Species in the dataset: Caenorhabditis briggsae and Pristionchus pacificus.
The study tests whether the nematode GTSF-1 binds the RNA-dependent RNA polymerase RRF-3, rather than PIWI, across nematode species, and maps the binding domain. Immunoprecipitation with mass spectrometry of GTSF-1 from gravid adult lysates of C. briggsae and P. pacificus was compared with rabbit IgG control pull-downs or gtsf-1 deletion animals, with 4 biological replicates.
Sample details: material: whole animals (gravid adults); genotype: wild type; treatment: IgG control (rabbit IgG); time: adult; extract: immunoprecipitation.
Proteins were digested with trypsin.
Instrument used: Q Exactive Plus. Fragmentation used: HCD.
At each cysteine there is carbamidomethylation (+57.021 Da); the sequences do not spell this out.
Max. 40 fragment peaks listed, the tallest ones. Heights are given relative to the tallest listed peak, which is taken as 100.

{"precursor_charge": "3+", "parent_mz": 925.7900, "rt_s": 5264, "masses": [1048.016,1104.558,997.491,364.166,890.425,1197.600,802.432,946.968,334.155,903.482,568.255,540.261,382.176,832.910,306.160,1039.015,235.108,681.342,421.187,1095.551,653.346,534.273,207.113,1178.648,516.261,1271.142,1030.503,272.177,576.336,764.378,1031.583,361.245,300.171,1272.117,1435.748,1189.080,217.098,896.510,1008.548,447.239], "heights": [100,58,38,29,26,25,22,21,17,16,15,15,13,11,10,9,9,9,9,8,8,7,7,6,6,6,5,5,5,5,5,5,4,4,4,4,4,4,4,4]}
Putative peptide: FSFWLTTIDNDQEFKTPESQTLK (99%)
PTMs: none | Chemical formula: C127H187N29O41 | Monoisotopic mass: 2774.3439 Da | Precursor neutral mass: 2774.348 Da
Explained peaks:
m/z 361.245: y3
m/z 576.336: y5
m/z 802.432: y7
m/z 903.482: y8
m/z 1031.583: y9
m/z 1178.648: y10
m/z 1435.748: y12
m/z 832.910: y14++
m/z 890.425: y15++
m/z 946.968: y16++
m/z 997.491: y17++
m/z 1048.016: y18++
m/z 1104.558: y19++
m/z 1197.600: y20++
m/z 1271.142: y21++
m/z 235.108: b2
m/z 382.176: b3
m/z 568.255: b4
m/z 681.342: b5
m/z 1039.015: y18-H2O++
m/z 1095.551: y19-H2O++
m/z 1189.080: y20-NH3++
m/z 217.098: b2-H2O
m/z 364.166: b3-H2O
m/z 764.378: b6-H2O
m/z 207.113: a2
m/z 540.261: a4
m/z 653.346: a5
m/z 272.177: internal WL-CO
m/z 300.171: internal WL
m/z 306.160: internal FW-CO
m/z 334.155: internal FW
m/z 421.187: internal SFW
m/z 447.239: internal FWL
m/z 534.273: internal SFWL